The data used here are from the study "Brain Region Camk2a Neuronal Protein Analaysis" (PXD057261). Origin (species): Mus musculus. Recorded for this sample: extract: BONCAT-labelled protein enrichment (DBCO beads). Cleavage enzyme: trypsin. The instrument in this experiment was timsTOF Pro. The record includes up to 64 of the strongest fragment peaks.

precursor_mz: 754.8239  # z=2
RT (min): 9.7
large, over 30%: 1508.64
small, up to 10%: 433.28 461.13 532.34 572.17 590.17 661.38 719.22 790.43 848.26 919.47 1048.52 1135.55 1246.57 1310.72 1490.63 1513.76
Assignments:
1508.64 prec
1135.55 y10
919.47 y8
790.43 y7
1048.52 y9
433.28 y4
661.38 y6
572.17 b5-H2O
590.17 b5
719.22 b6
532.34 y5
461.13 b4
848.26 b7
1246.57 y11-H2O
Ranking:
* C(+39.99)TESEEEEVTKGK [0.75]